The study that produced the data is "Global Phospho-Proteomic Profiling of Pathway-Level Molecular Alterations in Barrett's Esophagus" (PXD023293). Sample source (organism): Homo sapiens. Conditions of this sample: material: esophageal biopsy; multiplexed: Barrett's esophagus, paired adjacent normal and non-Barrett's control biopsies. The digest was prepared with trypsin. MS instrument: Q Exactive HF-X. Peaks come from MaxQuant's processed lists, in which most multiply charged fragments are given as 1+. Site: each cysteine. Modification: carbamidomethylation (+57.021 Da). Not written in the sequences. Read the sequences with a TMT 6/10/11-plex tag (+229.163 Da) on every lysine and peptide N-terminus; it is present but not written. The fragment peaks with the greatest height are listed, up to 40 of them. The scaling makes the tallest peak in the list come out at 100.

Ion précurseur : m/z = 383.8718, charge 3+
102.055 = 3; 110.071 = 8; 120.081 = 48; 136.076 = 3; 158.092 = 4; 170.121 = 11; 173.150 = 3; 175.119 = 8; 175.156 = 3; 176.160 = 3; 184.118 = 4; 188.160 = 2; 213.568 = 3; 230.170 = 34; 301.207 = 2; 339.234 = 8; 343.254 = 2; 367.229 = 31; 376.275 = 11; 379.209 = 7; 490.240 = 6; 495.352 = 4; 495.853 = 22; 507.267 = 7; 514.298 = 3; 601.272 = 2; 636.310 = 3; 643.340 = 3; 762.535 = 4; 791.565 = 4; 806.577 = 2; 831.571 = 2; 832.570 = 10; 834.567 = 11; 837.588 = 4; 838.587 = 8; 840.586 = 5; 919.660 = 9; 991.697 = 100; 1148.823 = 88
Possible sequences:
1. HFEQGFR - 98%
Molecular formula: C50[13C]4H77N14[15N]O13
Theoretical neutral mass: 1148.5930 Da
Mass error: +0.5 ppm
Cleavages seen: 5 of 6
Protein's organism: Homo sapiens
Precursor neutral mass: 1148.594 Da
Residues whose order the peaks leave open: G5-F6
Matched peaks: 102.055 -> Imm-E | 110.071 -> Imm-H | 120.081 -> Imm-F | 158.092 -> y_1-NH3 | 175.119 -> y_1 | 184.118 -> b_1^2 | 230.170 -> tag ion | 339.234 -> a_1 | 367.229 -> b_1 | 379.209 -> y_3 | 490.240 -> y_4-NH3 | 507.267 -> y_4 | 514.298 -> b_2 | 636.310 -> y_5 | 643.340 -> b_3